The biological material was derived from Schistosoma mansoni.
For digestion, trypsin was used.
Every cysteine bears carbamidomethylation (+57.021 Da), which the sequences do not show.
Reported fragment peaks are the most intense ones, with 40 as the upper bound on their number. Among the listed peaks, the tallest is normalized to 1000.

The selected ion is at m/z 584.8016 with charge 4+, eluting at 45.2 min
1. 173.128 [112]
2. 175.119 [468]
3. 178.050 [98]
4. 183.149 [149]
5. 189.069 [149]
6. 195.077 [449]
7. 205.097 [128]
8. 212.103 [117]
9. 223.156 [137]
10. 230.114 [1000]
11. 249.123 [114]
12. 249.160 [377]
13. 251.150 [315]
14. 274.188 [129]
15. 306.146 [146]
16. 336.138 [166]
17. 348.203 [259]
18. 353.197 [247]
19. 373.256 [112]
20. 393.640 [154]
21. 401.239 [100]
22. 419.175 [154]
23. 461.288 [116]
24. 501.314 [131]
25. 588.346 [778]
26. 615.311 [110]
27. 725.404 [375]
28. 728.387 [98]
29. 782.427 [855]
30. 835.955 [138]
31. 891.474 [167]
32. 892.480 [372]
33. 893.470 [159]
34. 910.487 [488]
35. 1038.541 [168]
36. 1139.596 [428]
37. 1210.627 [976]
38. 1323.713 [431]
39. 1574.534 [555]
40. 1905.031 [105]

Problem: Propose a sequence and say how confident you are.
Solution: TQMGFTPLHLATQQGHSQVVR
Reliability: 99%

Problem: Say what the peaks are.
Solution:
ion	m/z
y1	175.119
MG internal	189.069
GF internal	205.097
b2-H2O	212.103
LH-CO internal	223.156
b2	230.114
FT internal	249.123
LH internal	251.150
y2	274.188
GFT internal	306.146
MGF internal	336.138
PLH internal	348.203
y3	373.256
PLHL internal	461.288
y4	501.314
y5	588.346
y6	725.404
y7	782.427
y15(2+)	835.955
y8-H2O	892.480
y8	910.487
y9	1038.541
y10	1139.596
y11	1210.627
y12	1323.713

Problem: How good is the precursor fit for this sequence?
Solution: Theory gives m/z 584.8037; the error is then -3.5 ppm.